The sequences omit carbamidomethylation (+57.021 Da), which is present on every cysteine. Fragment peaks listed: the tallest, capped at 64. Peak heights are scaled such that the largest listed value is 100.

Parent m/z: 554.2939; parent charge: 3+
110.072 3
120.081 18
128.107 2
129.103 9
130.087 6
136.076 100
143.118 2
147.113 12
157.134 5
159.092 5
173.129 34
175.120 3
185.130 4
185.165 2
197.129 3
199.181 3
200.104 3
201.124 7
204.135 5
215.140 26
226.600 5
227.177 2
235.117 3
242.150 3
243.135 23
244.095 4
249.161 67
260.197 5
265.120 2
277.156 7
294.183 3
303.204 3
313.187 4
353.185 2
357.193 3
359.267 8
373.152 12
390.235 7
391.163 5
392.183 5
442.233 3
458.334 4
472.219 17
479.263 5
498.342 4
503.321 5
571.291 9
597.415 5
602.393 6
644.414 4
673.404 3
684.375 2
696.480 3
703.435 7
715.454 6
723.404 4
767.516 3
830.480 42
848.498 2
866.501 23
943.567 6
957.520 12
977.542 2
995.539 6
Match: SIQDFIPHALTQYK - 0.90
Elemental formula: C77H117N19O22
Error: -1.3 ppm
Share of listed intensity explained: 35%
Bonds covered: 4 of 13
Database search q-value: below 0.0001
Observed mass: 1659.860 Da
Annotation: 110.07 = Imm-H; 120.08 = Imm-F; 129.10 = y1-H2O; 130.09 = y1-NH3; 136.08 = Imm-Y; 147.11 = y1; 173.13 = a2; 201.12 = b2; 391.16 = internal QDF; 479.26 = y8 2+; 723.40 = y6; 957.52 = y8
Likely co-fragmented peptide: YIDAWVVIK (2+), giving 260.20 = y2; 277.16 = b2; 359.27 = y3; 392.18 = b3; 458.33 = y4; 644.41 = y5; 715.45 = y6; 830.48 = y7; 943.57 = y8

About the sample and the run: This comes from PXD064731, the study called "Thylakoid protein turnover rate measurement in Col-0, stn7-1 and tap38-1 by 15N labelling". Biological source: Arabidopsis thaliana. Sample conditions: strain: Col-0; genotype: wild type; treatment: 15N metabolic labelling. The enzyme used for digestion was trypsin. For these measurements the instrument was Orbitrap Exploris 240 and fragmentation was done by HCD.